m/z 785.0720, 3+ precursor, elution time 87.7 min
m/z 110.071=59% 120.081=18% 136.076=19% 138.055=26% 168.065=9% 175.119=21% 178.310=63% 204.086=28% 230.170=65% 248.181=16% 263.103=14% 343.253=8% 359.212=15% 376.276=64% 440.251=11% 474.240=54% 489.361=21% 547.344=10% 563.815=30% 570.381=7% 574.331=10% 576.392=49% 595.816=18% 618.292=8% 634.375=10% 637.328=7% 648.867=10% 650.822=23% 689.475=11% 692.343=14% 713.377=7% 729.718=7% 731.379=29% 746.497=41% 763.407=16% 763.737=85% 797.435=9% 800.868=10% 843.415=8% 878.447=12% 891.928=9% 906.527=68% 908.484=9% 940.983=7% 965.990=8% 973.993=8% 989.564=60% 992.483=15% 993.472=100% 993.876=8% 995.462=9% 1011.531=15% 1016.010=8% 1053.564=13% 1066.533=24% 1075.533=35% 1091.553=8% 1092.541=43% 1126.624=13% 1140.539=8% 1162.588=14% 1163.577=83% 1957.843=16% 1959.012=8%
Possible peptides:
#1 [+229.1629]-EN[+0.9840]GSLFDVAHM[+15.9949]C[+57.0215]GLSLK[+229.1629], 99%
Formula: C96[13C]8H167N23[15N]2O32S2; Theoretical neutral mass: 2352.1859 Da; Matched intensity: 65%; Bond coverage: 15 of 16; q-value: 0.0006; Neutral mass: 2352.194 Da; Residues whose order the peaks leave open: G3-S4
Assignments:
376.276  y1 +K[+229.1629]
489.361  y2 +L
576.392  y3 +S
689.475  y4 +L
746.497  y5 +G
906.527  y6 +C[+57.0215]
1053.564  y7 +M[+15.9949]
595.816  y8²⁺ +H
359.212  b1 +[+229.1629]-E
474.240  b2 +N[+0.9840]
618.292  b4 +GS
731.379  b5 +L
878.447  b6 +F
993.472  b7 +D
1092.541  b8 +V
1163.577  b9 +A
650.822  b10²⁺ +H
989.564  y7-CH4SO
1126.624  y8-CH4SO
563.815  y8-CH4SO²⁺
763.737  parent-CH4SO³⁺
263.103  int. FD
110.071  H immonium
120.081  F immonium
230.170  whole tag

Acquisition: The material is from Arabidopsis thaliana. Seedlings lysed in urea/SDS buffer, FASP digestion, TMT6 labelling, offline pre-fractionation on Ultimate 3000, nano-LC-MS/MS on Orbitrap Fusion Lumos with EASY-nLC; Proteome Discoverer 2.1 and Scaffold Q+. Recorded for this sample: strain: Col-4; material: seedlings; genotype: wild type; medium: half-strength Murashige and Skoog, 1% sucrose, agar; fraction: 5. Cleaved with trypsin. Instrument: Orbitrap Fusion Lumos; fragmentation: HCD.